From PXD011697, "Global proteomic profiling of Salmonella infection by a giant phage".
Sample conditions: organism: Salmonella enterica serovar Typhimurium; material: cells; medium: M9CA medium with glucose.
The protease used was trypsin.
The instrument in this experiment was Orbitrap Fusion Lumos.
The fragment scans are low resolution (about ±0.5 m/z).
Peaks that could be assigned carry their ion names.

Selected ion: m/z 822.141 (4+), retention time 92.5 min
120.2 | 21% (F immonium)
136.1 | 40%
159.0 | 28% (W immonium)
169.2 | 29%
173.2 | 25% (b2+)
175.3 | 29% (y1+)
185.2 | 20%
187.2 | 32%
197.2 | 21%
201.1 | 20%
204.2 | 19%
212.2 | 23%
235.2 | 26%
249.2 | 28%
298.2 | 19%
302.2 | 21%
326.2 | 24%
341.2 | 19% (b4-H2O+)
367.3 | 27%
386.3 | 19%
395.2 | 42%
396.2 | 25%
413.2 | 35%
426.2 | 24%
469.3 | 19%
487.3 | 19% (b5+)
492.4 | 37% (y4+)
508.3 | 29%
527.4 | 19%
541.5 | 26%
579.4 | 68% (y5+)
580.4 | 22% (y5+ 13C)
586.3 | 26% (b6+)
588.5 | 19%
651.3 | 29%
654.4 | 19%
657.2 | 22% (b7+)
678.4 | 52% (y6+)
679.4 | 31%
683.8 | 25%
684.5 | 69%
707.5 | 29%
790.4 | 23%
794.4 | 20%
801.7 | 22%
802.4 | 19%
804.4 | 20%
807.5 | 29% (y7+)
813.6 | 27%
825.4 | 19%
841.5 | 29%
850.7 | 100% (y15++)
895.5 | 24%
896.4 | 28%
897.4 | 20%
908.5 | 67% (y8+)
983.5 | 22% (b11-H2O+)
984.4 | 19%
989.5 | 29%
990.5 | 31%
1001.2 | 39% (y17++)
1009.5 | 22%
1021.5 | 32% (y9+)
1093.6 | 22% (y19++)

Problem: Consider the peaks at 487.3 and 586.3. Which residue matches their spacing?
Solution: The gap comes to 99.0. The residue that fits is valine (V), residue mass 99.1.

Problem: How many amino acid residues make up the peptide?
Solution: Its length is 31 residues.

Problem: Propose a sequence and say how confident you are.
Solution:
1. GDGEQVAGGETVANWDPHTM[+15.9949]PVITEVSGFIR	99%

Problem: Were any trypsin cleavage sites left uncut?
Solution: There are none.

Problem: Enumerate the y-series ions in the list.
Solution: y1, y4, y5, y6, y7, y8, y9, y15, y17 and y19.